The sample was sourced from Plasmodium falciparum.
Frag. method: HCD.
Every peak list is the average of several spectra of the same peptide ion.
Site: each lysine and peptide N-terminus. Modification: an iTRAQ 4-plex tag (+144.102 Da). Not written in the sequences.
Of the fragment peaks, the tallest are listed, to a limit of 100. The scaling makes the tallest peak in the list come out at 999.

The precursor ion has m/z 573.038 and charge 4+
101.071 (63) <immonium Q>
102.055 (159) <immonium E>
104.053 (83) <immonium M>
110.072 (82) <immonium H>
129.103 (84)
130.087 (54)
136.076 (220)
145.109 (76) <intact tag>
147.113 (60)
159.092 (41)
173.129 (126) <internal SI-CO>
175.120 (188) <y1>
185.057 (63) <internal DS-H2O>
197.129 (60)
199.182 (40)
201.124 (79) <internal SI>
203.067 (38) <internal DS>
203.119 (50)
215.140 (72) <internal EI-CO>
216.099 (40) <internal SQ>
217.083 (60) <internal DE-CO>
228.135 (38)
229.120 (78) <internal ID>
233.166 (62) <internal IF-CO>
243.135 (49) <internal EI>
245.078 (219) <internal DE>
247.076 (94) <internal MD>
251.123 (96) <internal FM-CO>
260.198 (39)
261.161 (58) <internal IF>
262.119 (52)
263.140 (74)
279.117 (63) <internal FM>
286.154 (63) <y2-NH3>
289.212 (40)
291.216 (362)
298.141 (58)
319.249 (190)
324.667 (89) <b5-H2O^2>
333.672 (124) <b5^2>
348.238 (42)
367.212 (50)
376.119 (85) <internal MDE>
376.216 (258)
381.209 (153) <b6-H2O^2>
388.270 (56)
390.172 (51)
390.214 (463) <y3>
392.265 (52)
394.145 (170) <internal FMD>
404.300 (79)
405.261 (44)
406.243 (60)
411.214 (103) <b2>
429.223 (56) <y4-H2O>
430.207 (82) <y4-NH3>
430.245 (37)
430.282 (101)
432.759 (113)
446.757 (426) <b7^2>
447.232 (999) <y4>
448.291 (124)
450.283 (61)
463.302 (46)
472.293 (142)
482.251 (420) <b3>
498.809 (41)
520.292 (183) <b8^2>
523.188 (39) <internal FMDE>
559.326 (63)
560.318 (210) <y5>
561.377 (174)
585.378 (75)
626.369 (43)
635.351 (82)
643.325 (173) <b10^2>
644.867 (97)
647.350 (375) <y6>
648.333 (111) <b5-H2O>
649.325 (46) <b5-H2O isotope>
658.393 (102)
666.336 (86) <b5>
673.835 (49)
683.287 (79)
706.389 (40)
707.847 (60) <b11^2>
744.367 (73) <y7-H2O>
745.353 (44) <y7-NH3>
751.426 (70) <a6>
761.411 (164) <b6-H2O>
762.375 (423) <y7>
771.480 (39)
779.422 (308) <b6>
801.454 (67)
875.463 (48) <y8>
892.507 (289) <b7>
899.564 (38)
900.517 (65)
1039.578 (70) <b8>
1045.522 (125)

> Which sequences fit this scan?
1. EHAPSIIFMDEIDSIGSQR (0.99)

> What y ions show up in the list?
y1, y3, y4, y5, y6, y7 and y8.

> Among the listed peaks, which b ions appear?
b2, b3, b5, b6, b7, b8, b10 and b11.

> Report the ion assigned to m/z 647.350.
The peak at m/z 647.350 is y6: the last 6 residues (SIGSQR), charge 1+.